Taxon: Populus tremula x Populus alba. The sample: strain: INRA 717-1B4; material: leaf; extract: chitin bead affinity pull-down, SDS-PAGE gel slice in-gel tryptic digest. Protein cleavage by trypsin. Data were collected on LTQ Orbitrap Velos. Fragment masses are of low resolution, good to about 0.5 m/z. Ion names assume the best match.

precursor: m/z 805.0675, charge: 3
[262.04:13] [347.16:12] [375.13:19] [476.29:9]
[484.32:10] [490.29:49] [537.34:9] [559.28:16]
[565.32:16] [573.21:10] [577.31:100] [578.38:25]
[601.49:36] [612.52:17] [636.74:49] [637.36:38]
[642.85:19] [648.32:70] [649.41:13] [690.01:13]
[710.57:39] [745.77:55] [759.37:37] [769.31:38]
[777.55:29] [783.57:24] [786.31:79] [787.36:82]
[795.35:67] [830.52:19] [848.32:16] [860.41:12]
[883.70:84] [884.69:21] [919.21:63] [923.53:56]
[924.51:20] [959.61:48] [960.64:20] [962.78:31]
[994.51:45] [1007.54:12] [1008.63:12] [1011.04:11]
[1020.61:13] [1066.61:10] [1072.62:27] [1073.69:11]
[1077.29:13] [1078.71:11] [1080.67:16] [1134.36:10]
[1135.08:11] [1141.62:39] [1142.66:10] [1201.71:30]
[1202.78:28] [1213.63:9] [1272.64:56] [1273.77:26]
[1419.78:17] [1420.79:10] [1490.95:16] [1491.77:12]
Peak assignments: y_2 +DK at 262.04; y_3 +L at 375.13; y_4 +D at 490.29; y_5 +S at 577.31; y_6 +A at 648.32; y_7 +F at 795.35; y_8 +Q at 923.53; y_9 +A at 994.51; y_10 +F at 1141.62; b_4 at 484.32; b_6 +QF at 759.37; b_7 +A at 830.52; b_8 +E at 959.61; b_9 +L at 1072.62; b_10 +E at 1201.71; b_10^2 at 601.49; b_11 +A at 1272.64; b_11^2 at 636.74; b_12 +F at 1419.78; b_12^2 at 710.57; b_13^2 +A at 745.77; b_15^2 +QF at 883.70; b_16^2 +A at 919.21; b_17^2 +S at 962.78; b_20^2 +DLD at 1134.36; y_5-18 at 559.28; y_14-18^2 at 783.57; b_18-18^2 at 1011.04; y_5 isotope at 578.38; y_6 isotope at 649.41; y_8 isotope at 924.51; b_8 isotope at 960.64; b_9 isotope at 1073.69; y_10 isotope at 1142.66; b_10 isotope at 1202.78; b_11 isotope at 1273.77; b_12 isotope at 1420.79
Call: [Carbamidomethyl]-LELAQFAELEAFAQFASDLDK
Confidence: toss-up, 50%
Other candidates: LE[Carbamidomethyl]LAQFAELEAFAQFASDLDK (long shot, 20%)
Too few site-determining ions to place the modification firmly.